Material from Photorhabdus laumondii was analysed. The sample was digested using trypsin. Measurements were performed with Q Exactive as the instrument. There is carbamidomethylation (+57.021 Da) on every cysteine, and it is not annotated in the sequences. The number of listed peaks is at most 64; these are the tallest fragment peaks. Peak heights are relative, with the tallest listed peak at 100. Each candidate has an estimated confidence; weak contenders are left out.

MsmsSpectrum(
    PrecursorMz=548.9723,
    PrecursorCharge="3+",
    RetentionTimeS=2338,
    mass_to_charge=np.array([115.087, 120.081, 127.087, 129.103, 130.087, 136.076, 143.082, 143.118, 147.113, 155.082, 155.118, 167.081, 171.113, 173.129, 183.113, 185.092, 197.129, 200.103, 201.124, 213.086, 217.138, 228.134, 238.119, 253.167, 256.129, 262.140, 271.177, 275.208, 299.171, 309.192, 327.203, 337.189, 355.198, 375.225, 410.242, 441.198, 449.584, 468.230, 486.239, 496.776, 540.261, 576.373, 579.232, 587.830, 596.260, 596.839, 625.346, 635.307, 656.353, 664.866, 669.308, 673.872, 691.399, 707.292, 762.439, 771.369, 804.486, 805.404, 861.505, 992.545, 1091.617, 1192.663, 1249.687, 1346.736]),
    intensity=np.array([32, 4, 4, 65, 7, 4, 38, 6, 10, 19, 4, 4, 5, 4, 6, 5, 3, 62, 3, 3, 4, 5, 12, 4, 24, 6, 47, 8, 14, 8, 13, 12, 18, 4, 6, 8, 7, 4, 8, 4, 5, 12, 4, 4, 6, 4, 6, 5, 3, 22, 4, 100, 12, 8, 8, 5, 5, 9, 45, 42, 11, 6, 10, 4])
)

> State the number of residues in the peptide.
Residue count: 17.

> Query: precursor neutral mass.
1643.895 Da, obtained as 3 × (m/z − 1.00728).

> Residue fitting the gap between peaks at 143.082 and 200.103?
gap=57.021; residue=glycine (G); residue mass=57.021

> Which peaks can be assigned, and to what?
y1 +K (147.113); y2 +K (275.208); y5 +STL (576.373); y6 +D (691.399); y7 +L (804.486); y8 +G (861.505); y9 +M (992.545); y9++ (496.776); y10 +V (1091.617); y11 +T (1192.663); y11++ (596.839); y12 +G (1249.687); y12++ (625.346); y13 +P (1346.736); y13++ (673.872); b2 +AA (143.082); b3 +G (200.103); b4 +V (299.171); y1-H2O (129.103); y1-NH3 (130.087); y11-H2O++ (587.830); y13-H2O++ (664.866); a2 (115.087); a4 (271.177); int. PG-CO (127.087); int. GL-CO (143.118); int. PG (155.082); int. GL (171.113); int. TV-CO (173.129); int. TV-H2O (183.113); int. VP (197.129); int. TV (201.124); int. AGV (228.134); int. PGT-H2O (238.119); int. PGT (256.129); int. VPGT (355.198); int. PGTVM (486.239)

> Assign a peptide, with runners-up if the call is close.
AAGVPGTVMGLDSTLKK [high, 99%]

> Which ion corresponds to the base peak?
mz=673.872; ion=y13++; description=the last 13 residues (PGTVMGLDSTLKK), charge 2+

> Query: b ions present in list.
b2, b3 and b4.

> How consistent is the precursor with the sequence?
The mass error is +2.1 ppm, as the calculated m/z is 548.9712.